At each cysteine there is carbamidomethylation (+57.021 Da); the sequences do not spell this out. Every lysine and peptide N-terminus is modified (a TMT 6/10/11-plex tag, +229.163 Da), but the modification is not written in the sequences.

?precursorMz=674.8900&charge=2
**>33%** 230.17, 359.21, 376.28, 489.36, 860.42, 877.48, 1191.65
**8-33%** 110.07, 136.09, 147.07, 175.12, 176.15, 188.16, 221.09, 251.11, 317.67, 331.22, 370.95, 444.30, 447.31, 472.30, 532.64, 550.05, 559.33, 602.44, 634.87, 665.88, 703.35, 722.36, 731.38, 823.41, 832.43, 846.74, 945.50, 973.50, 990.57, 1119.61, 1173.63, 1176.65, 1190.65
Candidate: ELSDGEIK
Confidence: firm, 99%
Chemical formula: C53[13C]8H103N11[15N]2O20 | Precursor mass error: +0.2 ppm | Matched intensity: 61% | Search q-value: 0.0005 | Protein: Protein prune homolog 2 (PRUNE2, Q8WUY3) | Residues: 234-241 | Taxon: Homo sapiens | Precursor neutral mass: 1347.765 Da | Residues whose order the peaks leave open: D4-G5
Peak annotations: {"376.28": "y1 +K", "489.36": "y2 +I", "877.48": "y6", "990.57": "y7 +L", "359.21": "b1 +E", "472.30": "b2 +L", "559.33": "b3 +S", "731.38": "b5 +DG", "860.42": "b6 +E", "973.50": "b7 +I", "331.22": "a1", "444.30": "a2", "832.43": "a6", "665.88": "precursor-H2O++", "230.17": "whole tag"}

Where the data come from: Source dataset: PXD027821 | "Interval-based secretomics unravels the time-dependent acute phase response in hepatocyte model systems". The material is from Homo sapiens. Conditions of this sample: material: secretome (cell culture supernatant). Protein cleavage by trypsin. Run on Q Exactive.